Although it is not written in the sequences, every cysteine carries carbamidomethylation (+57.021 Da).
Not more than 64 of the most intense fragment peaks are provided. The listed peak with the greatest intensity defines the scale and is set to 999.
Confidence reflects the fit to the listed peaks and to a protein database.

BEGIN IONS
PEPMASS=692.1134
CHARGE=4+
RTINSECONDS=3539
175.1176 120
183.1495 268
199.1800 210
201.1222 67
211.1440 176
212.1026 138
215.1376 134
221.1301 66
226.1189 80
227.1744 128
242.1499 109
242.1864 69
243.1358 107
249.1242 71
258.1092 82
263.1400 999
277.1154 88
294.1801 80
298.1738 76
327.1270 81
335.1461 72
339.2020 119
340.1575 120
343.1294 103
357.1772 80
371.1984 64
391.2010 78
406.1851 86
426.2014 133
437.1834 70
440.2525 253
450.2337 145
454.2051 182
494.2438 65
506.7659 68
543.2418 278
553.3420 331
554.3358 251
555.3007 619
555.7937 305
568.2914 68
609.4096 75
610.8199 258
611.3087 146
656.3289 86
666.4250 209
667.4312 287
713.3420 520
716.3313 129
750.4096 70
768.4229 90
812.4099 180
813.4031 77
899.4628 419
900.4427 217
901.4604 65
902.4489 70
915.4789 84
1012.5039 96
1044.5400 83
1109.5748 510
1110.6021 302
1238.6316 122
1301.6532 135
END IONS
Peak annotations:
ion	m/z
y1	175.1176
y2	335.1461
y3	406.1851
y4	543.2418
y5	656.3289
y6	713.3420
y6^2+	357.1772
y7	812.4099
y8	899.4628
y8^2+	450.2337
y9^2+	506.7659
y10	1109.5748
y10^2+	555.3007
y11	1238.6316
b2	242.1864
b7	768.4229
b8	915.4789
b9	1044.5400
b12	1301.6532
y11-H2O^2+	610.8199
y11-NH3^2+	611.3087
b7-H2O	750.4096
int GAL	242.1499
int EGA	258.1092
int PLS	298.1738
int PDN	327.1270
Match: KLPDNVTFEEGALIEPLSVGIHACR, confident
PTMs: only the fixed ones | Calculated mass: 2764.4218 Da | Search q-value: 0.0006 | Taxon: Homo sapiens | Observed mass: 2764.424 Da | Termini: one end was not made by the enzyme | Residues the ladder does not order: K1-L2, P3-T7, E10-A12

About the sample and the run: Taxonomy: Homo sapiens. The study compares the proteome of whole ejaculate with the proteomes of seminal plasma and spermatozoa separated from the same ejaculate. The aim is to judge whether ejaculate can serve as a simple specimen for protein markers of male fertility. Semen came from three healthy normozoospermic fertile donors; each fraction was measured by label-free shotgun proteomics with technical replicate injections. Sample details: material: spermatozoa; clinical group: healthy normozoospermic fertile. The digest was prepared with trypsin. Acquisition instrument: Q Exactive HF.